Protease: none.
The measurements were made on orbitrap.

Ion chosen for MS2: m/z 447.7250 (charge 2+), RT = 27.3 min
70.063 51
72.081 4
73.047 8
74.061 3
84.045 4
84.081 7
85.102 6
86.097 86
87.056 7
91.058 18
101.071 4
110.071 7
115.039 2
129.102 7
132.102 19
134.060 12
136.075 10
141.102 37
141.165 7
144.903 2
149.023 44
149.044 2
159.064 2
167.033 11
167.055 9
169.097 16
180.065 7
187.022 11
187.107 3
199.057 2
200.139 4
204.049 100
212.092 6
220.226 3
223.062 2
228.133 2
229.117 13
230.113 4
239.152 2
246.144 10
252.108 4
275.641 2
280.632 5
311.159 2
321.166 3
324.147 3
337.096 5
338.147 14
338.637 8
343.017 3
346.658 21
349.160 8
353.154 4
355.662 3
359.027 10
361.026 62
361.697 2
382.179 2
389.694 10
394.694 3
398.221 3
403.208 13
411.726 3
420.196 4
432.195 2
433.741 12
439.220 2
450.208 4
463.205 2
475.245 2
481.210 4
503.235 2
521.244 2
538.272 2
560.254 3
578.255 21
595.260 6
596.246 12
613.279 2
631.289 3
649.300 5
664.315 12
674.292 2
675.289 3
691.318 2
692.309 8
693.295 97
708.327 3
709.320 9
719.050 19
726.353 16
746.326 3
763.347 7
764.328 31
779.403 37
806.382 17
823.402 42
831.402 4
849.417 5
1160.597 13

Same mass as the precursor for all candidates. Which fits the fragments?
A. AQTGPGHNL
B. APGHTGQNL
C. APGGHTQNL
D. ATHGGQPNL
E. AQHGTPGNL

Option: C; peptide: APGGHTQNL. Matched b and y ion counts: 6 for A, 9 for B, 11 for C, 6 for D and 6 for E.

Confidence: 99%
Explained peaks: 86.097 is immonium L/I; 70.063 is immonium P; 823.402 is y8; 141.102 is a2; 132.102 is y1; 806.382 is y8-NH3; 726.353 is y7; 169.097 is b2; 229.117 is y2-NH3; 246.144 is y2; 709.320 is y7-NH3; 349.160 is internal-PGGH; 87.056 is immonium N; 763.347 is b8; 110.071 is immonium H; 649.300 is b7; 101.071 is immonium Q; 420.196 is b5; 450.208 is internal-PGGHT; 353.154 is internal-GGHT; 252.108 is internal-GGH; 84.045 is immonium Q-NH3; 74.061 is immonium T; 631.289 is b7-H2O; 746.326 is b8-NH3; 521.244 is b6; 382.179 is b8++; 228.133 is y2-H2O; 475.245 is y4; 503.235 is b6-H2O